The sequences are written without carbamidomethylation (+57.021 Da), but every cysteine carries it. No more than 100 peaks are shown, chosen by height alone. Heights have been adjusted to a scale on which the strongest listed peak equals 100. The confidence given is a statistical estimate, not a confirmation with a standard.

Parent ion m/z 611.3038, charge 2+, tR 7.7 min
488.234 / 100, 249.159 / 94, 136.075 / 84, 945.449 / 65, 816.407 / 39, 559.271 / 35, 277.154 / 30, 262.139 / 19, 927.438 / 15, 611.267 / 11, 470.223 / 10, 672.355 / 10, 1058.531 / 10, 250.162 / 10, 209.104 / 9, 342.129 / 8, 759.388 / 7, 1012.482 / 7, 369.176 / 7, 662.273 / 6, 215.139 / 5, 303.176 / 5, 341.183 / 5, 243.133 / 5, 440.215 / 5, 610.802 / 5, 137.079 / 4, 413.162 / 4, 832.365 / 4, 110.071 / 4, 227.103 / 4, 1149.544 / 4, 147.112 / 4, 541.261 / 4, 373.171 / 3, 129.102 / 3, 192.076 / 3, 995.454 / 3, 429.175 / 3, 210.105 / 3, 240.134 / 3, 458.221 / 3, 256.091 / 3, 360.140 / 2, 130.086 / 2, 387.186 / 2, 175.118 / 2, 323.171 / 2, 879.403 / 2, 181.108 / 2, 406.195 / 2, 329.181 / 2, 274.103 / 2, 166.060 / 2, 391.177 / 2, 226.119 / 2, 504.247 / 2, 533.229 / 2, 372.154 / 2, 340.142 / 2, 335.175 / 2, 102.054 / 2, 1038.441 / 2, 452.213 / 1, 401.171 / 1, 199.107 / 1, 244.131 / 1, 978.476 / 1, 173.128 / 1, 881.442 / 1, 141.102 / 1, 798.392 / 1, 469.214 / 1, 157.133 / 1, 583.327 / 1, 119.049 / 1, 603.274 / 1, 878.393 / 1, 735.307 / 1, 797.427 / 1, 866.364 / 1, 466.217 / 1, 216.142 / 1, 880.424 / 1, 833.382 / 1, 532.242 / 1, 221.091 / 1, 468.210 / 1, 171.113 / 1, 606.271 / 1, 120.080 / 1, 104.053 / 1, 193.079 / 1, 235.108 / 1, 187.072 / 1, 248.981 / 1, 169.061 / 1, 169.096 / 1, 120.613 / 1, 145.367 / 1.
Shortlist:
  YLEGSIAPEDK, probability 99%
Modified residues: none; Molecular formula: C54H84N12O20; Precursor mass error: +0.5 ppm; Backbone bonds with an ion: 10 of 10; Precursor neutral mass: 1220.593 Da
What each peak is: 488.23 (y4); 249.16 (a2); 136.08 (Imm-Y); 945.45 (y9); 816.41 (y8); 559.27 (y5); 277.15 (b2); 262.14 (y2); 927.44 (y9-H2O); 470.22 (y4-H2O); 672.36 (y6); 1058.53 (y10); 250.16 (a2 iso1); 342.13 (int PED); 759.39 (y7); 215.14 (int LE-CO); 243.13 (int LE); 137.08 (Imm-Y iso1); 413.16 (int APED); 227.10 (int PE); 147.11 (y1); 541.26 (y5-H2O); 373.17 (y3-H2O); 129.10 (y1-H2O); 256.09 (int EGS-H2O); 130.09 (y1-NH3); 387.19 (int LEGS); 406.20 (b3); 329.18 (int GSIA); 274.10 (int EGS); 391.18 (y3); 102.05 (Imm-E); 199.11 (int PE-CO); 244.13 (y2-H2O); 141.10 (int AP-CO); 798.39 (y8-H2O); 216.14 (int LE-CO iso1); 532.24 (b5-H2O); 187.07 (int EG); 169.06 (int EG-H2O); 169.10 (int AP)

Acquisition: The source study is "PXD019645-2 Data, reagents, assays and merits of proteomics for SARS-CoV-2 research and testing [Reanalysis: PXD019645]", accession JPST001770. Proteins were cut into peptides with trypsin. MS used: Orbitrap Fusion Lumos.